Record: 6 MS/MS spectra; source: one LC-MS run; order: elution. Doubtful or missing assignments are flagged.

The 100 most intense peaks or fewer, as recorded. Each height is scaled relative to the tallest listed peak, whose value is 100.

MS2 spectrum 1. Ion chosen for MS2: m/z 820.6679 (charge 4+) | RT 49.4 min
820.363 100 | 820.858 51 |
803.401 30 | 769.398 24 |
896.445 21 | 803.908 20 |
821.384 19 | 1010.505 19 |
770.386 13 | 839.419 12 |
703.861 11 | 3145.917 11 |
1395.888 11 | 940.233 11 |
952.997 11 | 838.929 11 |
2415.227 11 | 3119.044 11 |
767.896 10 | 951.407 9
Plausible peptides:
1) KIYQNIQDGSLDLN[Deamidated]AAESGVQHKPSAPQGGR (low)
Neutral mass: 3278.642 Da
Marked peaks: 769.398 y8, 767.896 y15++, 803.401 y16++ +A, 838.929 y17++ +A, 896.445 y18++ +N[Deamidated], 952.997 y19++ +L, 1010.505 y20++ +D, 803.908 y16++ iso1

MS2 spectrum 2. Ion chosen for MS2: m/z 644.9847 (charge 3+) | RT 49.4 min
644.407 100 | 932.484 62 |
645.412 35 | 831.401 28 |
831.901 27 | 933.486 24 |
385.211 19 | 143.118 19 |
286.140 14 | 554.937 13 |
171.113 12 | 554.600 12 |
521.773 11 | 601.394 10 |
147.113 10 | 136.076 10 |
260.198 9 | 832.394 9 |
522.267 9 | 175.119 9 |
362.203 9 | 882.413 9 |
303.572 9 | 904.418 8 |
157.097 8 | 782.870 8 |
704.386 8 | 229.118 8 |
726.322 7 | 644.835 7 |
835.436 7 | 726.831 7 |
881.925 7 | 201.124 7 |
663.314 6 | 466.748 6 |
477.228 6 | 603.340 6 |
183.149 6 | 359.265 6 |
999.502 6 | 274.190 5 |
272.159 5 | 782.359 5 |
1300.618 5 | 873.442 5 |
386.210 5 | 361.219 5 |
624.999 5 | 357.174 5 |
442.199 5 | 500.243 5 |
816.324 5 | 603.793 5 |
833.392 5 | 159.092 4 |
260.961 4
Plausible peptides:
1) AVTPLGRPDAEYWN[Deamidated]SQK (high)
Neutral mass: 1931.932 Da; Residues whose order the peaks leave open: A1-V2, G6-Y12, S15-Q16
Marked peaks: 147.113 y1 +K, 362.203 y3 +SQ, 477.228 y4 +N[Deamidated], 663.314 y5 +W, 726.322 y12++, 782.870 y13++ +L, 831.401 y14++ +P, 554.600 y14+++, 881.925 y15++ +T, 171.113 b2 +AV, 272.159 b3 +T, 143.118 a2, 136.076 Imm-Y, 159.092 Imm-W, 554.937 y14+++ iso1, 831.901 y14++ iso1

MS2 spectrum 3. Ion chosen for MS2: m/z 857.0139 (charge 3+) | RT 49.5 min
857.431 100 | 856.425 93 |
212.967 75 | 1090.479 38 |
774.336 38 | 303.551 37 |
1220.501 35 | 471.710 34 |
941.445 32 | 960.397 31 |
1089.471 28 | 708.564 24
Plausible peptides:
1) TRDQN[Deamidated]GTWEMESNDNFEGYM[Oxidation]K (low)
Neutral mass: 2568.020 Da
Marked peaks: 774.336 b7, 1089.471 b9 +WE, 1220.501 b10 +M, 471.710 b8-H2O++, 1090.479 b9 iso1

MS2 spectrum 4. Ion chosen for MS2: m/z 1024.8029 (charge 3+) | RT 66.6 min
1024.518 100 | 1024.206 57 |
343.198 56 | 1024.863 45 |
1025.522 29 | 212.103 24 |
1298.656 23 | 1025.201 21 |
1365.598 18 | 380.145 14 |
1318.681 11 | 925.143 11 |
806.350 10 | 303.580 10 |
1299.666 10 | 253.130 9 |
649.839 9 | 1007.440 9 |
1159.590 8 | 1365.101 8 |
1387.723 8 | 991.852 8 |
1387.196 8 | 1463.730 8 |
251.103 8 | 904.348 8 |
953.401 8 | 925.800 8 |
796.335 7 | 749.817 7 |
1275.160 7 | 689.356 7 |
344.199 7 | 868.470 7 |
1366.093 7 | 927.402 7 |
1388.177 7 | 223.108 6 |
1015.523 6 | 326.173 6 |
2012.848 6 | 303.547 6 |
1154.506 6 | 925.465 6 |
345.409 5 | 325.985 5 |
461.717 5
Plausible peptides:
1) KSEDEEDASKDTYIIEC[Propionamide]QGIGMTNPNL at M+1 (low)
Neutral mass: 3071.387 Da (M+1 peak)
Marked peaks: 343.198 y3 +PNL, 904.348 b8, 749.817 b13++, 806.350 b14++ +I, 927.402 b16++ +IE, 1365.101 b24++, 326.173 y3-NH3, 1154.506 b20-H2O++, 380.145 int(DTY), 344.199 y3 iso1, 1365.598 b24++ iso1, 1366.093 b24++ iso2

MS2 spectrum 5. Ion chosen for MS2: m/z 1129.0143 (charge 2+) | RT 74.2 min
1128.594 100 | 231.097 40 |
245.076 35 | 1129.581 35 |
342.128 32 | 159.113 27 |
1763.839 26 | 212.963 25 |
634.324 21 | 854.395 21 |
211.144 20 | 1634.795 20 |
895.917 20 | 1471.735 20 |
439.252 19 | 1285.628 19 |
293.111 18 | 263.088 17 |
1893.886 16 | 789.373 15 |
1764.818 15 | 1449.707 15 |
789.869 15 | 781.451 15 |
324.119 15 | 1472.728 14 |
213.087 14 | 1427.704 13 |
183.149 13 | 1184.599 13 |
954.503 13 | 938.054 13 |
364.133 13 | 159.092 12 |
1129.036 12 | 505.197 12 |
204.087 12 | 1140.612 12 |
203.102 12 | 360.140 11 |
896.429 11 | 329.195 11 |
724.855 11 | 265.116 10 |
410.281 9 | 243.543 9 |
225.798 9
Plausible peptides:
1) SVPLLDRPFDETTYEETED at M+1 (fairly high)
Neutral mass: 2256.014 Da (M+1 peak); Residues whose order the peaks leave open: S1-R7, P8-T13, E18-D19
Marked peaks: 263.088 y2 +ED, 364.133 y3 +T, 781.451 b7, 1471.735 b13, 1634.795 b14 +Y, 1763.839 b15 +E, 245.076 y2-H2O, 159.113 a2, 342.128 int(EET-H2O), 360.140 int(EET), 439.252 int(PLLD), 1472.728 b13 iso1

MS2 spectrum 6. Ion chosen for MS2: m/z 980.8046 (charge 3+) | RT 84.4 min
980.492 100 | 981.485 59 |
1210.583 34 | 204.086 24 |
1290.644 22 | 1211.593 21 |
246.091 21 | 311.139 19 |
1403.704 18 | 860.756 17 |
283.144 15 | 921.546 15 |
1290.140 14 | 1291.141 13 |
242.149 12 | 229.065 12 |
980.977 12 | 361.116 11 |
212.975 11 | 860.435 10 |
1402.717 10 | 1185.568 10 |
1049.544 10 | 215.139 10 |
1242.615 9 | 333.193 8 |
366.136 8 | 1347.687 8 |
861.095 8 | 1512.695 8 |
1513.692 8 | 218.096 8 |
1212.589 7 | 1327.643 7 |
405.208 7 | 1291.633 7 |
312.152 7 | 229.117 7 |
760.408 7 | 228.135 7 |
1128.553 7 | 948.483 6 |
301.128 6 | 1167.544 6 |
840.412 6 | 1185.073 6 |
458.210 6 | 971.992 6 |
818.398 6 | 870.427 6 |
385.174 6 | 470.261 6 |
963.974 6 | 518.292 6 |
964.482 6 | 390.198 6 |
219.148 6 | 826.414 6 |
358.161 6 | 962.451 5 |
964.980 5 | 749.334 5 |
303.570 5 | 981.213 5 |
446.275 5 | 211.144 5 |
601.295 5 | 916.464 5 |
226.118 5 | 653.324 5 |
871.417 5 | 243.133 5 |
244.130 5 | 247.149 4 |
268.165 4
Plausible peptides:
1) NMDPLNDNVTSLLNASSDKFMADLWK at M+1 (fairly high)
Neutral mass: 2939.392 Da (M+1 peak); Residues whose order the peaks leave open: N1-M2, P4-L5, N6-V9, T10-L13, N14-A15, S16-D23, W25-K26
Marked peaks: 333.193 y2 +WK, 446.275 y3 +L, 1327.643 y11, 1512.695 y13 +NA, 963.974 y17++, 1185.073 y21++, 1290.140 y23++ +PL, 860.435 y23+++, 246.091 b2 +NM, 361.116 b3 +D, 229.065 b2-NH3, 218.096 a2, 964.482 y17++ iso1, 964.980 y17++ iso2, 1185.568 y21++ iso1, 1290.644 y23++ iso1, 1291.141 y23++ iso2, 1291.633 y23++ iso3, 1513.692 y13 iso1

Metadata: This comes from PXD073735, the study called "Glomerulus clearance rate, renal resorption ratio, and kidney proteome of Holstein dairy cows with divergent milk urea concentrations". The sample analysed here came from Bos taurus. Conditions of this sample: strain: German Holstein; material: kidney cortex and medulla; medium: total mixed ration, 15% crude protein. The protein sample was treated with trypsin for digestion. Instrument for these spectra: Q Exactive HF.